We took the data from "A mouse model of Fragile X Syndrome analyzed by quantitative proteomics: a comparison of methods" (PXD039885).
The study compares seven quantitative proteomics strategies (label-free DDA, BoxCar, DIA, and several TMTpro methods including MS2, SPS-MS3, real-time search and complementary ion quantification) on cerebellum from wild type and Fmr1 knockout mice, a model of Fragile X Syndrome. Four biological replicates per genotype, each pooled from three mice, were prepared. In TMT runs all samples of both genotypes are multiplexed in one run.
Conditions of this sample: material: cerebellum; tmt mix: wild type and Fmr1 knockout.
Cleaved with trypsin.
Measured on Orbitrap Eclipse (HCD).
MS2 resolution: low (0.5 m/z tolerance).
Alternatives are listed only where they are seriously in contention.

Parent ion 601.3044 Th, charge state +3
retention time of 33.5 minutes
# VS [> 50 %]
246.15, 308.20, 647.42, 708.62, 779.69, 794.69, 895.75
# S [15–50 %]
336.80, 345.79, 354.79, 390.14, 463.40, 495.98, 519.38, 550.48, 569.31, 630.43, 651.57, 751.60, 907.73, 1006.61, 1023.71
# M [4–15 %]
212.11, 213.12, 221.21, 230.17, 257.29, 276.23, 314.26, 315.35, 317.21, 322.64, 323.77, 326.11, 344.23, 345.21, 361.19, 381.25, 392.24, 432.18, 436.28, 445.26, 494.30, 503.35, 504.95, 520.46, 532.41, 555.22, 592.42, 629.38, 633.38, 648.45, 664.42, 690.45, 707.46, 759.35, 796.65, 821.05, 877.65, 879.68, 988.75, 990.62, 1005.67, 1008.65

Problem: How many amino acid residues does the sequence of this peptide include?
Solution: Its length is 15 residues.

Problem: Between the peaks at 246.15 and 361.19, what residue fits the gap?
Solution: Observed 115.04, residue mass 115.03, matched to aspartate (D).

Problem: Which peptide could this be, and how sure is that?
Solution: [TMTpro]-SASTGAQTFQSADAR
Confidence in the match: confident

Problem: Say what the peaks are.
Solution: 246.15 y2 +AR, 361.19 y3 +D, 432.18 y4 +A, 519.38 y5 +S, 647.42 y6 +Q, 794.69 y7 +F, 895.75 y8 +T, 1023.71 y9 +Q, 463.40 b2 +[TMTpro]-SA, 550.48 b3 +S, 651.57 b4 +T, 708.62 b5 +G, 779.69 b6 +A, 907.73 b7 +Q, 1008.65 b8 +T, 504.95 b8^2+, 630.43 y6-NH3, 877.65 y8-H2O, 532.41 b3-H2O, 990.62 b8-H2O, 495.98 b8-H2O^2+, 751.60 a6, 520.46 y5 M+1, 648.45 y6 M+1

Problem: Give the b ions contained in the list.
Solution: b2, b3, b4, b5, b6, b7 and b8.

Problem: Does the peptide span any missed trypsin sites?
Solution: None.